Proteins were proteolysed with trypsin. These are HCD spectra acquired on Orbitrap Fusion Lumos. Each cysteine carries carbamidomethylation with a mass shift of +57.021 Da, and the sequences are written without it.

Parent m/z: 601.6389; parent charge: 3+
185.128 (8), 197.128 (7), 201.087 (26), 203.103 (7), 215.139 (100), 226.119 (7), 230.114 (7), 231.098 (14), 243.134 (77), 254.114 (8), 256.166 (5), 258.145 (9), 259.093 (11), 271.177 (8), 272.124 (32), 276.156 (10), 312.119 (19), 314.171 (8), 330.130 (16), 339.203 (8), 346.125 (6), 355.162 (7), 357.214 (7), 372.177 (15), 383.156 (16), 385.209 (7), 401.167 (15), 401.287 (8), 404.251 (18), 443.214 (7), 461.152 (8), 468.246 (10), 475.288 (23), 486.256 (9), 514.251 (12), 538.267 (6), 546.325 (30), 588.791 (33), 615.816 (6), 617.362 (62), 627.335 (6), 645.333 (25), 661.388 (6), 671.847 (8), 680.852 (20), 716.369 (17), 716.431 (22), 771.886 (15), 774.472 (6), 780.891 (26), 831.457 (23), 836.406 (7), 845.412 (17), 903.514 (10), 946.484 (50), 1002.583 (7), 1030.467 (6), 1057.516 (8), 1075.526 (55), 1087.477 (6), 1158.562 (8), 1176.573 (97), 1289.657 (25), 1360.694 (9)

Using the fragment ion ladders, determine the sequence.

The neutral mass is 1801.895 Da for the 3+ precursor at m/z 601.6389.

Reading the y ions from the C-terminus, with water plus a proton (19.018) as the start:
y2 276.156: +257.138 = a gap that may be E + K, or R + T (this step gives no order)
y3 404.251: +128.095 = K
y4 475.288: +71.037 = A
y5 546.325: +71.037 = A
y6 617.362: +71.037 = A
y7 716.431: +99.069 = V
y8 831.457: +115.026 = D
y9 946.484: +115.027 = D
y10 1075.526: +129.042 = E
y11 1176.573: +101.047 = T
y12 1289.657: +113.084 = L/I
y13 1360.694: +71.037 = A
From the last y ion to the intact peptide (MH+): 442.21 = residues not identified by this step

b ladder (N-terminus first), start = proton (1.007):
b2 243.134: +242.127 = a gap that may be E + L/I, or K + N (this step gives no order)
b3 372.177: +129.043 = E
b4 443.214: +71.037 = A
b5 514.251: +71.037 = A
b6 627.335: +113.084 = L/I
b? 1087.477: +460.142 = residues not identified by this step

The steps fix [gap 242.127]EAALTEDDVAAAK[gap 257.138], where a mass stands for residues that they leave open. Mass does not tell L from I, so L stands for either.

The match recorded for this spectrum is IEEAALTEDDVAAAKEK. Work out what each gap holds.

Gap 242.127 -> IE (242.127)
Gap 257.138 -> EK (257.138)
Peptide mass: 1801.895 Da (calculated).

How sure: 0.99
Peak assignments:
276.156,y_2
404.251,y_3
475.288,y_4
546.325,y_5
617.362,y_6
716.431,y_7
831.457,y_8
946.484,y_9
1075.526,y_10
538.267,y_10²⁺
1176.573,y_11
588.791,y_11²⁺
1289.657,y_12
645.333,y_12²⁺
1360.694,y_13
680.852,y_13²⁺
716.369,y_14²⁺
780.891,y_15²⁺
845.412,y_16²⁺
243.134,b_2
372.177,b_3
443.214,b_4
514.251,b_5
627.335,b_6
1087.477,b_10
258.145,y_2-H2O
1057.516,y_10-H2O
1158.562,y_11-H2O
671.847,y_13-H2O²⁺
771.886,y_15-H2O²⁺
836.406,y_16-H2O²⁺
215.139,a_2
486.256,a_5
185.128,int(AL)
201.087,int(EA)
203.103,int(TE-CO)
231.098,int(TE)
254.114,int(EAA-H2O)
256.166,int(AAL)
259.093,int(EE)
271.177,int(AAK)
272.124,int(EAA)
312.119,int(EEA-H2O)
330.130,int(EEA)
346.125,int(TED)
357.214,int(AALT)
385.209,int(EAAL)
401.167,int(EEAA)
461.152,int(TEDD)